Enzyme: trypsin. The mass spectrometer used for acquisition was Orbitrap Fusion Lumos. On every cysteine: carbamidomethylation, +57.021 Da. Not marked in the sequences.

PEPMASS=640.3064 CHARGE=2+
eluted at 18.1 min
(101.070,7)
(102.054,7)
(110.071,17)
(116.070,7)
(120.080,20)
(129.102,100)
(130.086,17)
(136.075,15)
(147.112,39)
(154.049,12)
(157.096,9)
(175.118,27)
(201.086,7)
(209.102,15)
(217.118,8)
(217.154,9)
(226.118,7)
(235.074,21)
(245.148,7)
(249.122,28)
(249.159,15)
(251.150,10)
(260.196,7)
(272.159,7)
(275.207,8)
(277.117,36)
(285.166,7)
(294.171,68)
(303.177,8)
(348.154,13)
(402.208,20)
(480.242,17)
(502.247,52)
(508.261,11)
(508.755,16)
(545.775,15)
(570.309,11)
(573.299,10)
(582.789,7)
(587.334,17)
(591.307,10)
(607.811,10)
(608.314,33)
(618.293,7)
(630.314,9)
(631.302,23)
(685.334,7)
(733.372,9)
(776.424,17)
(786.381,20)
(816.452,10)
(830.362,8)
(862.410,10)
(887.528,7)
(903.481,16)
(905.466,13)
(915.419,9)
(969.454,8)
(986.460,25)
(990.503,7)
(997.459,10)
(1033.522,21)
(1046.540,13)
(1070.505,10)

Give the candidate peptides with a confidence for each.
{"FEAETDQRQR": "99%"}

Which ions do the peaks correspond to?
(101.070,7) [immonium Q]
(102.054,7) [immonium E]
(110.071,17) [?]
(116.070,7) [?]
(120.080,20) [immonium F]
(129.102,100) [?]
(130.086,17) [?]
(136.075,15) [?]
(147.112,39) [?]
(154.049,12) [?]
(157.096,9) [?]
(175.118,27) [y1]
(201.086,7) [?]
(209.102,15) [?]
(217.118,8) [?]
(217.154,9) [?]
(226.118,7) [?]
(235.074,21) [?]
(245.148,7) [?]
(249.122,28) [a2]
(249.159,15) [?]
(251.150,10) [?]
(260.196,7) [?]
(272.159,7) [?]
(275.207,8) [?]
(277.117,36) [b2]
(285.166,7) [y2-H2O]
(294.171,68) [?]
(303.177,8) [y2]
(348.154,13) [b3]
(402.208,20) [y6^2]
(480.242,17) [?]
(502.247,52) [y8^2]
(508.261,11) [?]
(508.755,16) [?]
(545.775,15) [?]
(570.309,11) [y4-NH3]
(573.299,10) [?]
(582.789,7) [?]
(587.334,17) [y4]
(591.307,10) [?]
(607.811,10) [?]
(608.314,33) [?]
(618.293,7) [?]
(630.314,9) [?]
(631.302,23) [parent-H2O^2]
(685.334,7) [y5-NH3]
(733.372,9) [?]
(776.424,17) [?]
(786.381,20) [y6-NH3]
(816.452,10) [?]
(830.362,8) [?]
(862.410,10) [?]
(887.528,7) [?]
(903.481,16) [?]
(905.466,13) [?]
(915.419,9) [y7-NH3]
(969.454,8) [?]
(986.460,25) [y8-NH3]
(990.503,7) [?]
(997.459,10) [?]
(1033.522,21) [?]
(1046.540,13) [?]
(1070.505,10) [?]